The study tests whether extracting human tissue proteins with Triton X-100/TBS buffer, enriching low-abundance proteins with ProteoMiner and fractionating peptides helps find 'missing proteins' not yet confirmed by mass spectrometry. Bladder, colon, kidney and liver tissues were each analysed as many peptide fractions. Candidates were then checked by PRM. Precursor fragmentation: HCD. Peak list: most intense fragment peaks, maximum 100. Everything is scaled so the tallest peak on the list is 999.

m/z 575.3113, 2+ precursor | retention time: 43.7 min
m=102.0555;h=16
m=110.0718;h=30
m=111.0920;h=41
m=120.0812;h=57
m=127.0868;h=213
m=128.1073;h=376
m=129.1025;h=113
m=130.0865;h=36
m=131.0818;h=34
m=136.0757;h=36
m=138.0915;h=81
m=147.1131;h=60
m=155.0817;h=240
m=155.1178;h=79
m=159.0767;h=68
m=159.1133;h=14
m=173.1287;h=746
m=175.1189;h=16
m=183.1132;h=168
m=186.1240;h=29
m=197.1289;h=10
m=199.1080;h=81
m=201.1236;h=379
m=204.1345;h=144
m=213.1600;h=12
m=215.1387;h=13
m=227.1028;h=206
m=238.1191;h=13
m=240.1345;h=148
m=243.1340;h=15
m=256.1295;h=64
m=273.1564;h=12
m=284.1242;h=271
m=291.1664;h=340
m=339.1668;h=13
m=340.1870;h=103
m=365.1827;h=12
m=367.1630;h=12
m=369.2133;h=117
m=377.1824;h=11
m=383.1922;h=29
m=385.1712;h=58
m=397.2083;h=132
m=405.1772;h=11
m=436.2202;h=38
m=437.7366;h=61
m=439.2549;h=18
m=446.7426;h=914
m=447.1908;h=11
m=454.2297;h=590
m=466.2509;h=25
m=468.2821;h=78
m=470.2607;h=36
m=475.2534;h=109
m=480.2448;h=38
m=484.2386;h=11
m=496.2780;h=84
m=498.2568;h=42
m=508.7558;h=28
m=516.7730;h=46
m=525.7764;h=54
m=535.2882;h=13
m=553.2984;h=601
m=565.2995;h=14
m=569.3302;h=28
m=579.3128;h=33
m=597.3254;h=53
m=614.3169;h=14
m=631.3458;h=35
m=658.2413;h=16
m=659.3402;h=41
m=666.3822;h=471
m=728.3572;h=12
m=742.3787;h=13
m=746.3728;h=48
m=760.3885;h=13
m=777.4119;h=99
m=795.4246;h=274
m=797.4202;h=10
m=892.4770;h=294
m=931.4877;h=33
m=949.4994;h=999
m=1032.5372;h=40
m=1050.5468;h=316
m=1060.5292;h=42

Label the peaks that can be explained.
m/z 147.1131: y1 +K
m/z 204.1345: y2 +G
m/z 291.1664: y3 +S
m/z 454.2297: y4 +Y
m/z 553.2984: y5 +V
m/z 666.3822: y6 +I
m/z 795.4246: y7 +E
m/z 892.4770: y8 +P
m/z 446.7426: y8++
m/z 949.4994: y9 +G
m/z 475.2534: y9++
m/z 1050.5468: y10 +T
m/z 525.7764: y10++
m/z 201.1236: b2 +VT
m/z 484.2386: b5 +GPE
m/z 597.3254: b6 +I
m/z 129.1025: y1-H2O
m/z 130.0865: y1-NH3
m/z 186.1240: y2-H2O
m/z 273.1564: y3-H2O
m/z 436.2202: y4-H2O
m/z 535.2882: y5-H2O
m/z 777.4119: y7-H2O
m/z 437.7366: y8-H2O++
m/z 931.4877: y9-H2O
m/z 466.2509: y9-H2O++
m/z 1032.5372: y10-H2O
m/z 516.7730: y10-H2O++
m/z 183.1132: b2-H2O
m/z 240.1345: b3-H2O
m/z 579.3128: b6-H2O
m/z 173.1287: a2
m/z 569.3302: a6
m/z 127.0868: internal GP-CO
m/z 131.0818: internal TG-CO
m/z 155.0817: internal GP
m/z 159.0767: internal TG
m/z 199.1080: internal PE-CO
m/z 213.1600: internal IV
m/z 215.1387: internal EI-CO
m/z 227.1028: internal PE
m/z 238.1191: internal TGP-H2O
m/z 243.1340: internal EI
m/z 256.1295: internal TGP
m/z 284.1242: internal GPE
m/z 340.1870: internal PEI
m/z 385.1712: internal TGPE
m/z 397.2083: internal GPEI
m/z 439.2549: internal PEIV
m/z 102.0555: imm(E)
m/z 136.0757: imm(Y)

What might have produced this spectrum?
VTGPEIVYSGK (prob. 0.99)

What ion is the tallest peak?
Identity of m/z 949.4994: y9 - the last 9 residues (GPEIVYSGK), charge 1+.

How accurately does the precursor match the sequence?
Against the calculated m/z of 575.3111, the error is +0.3 ppm.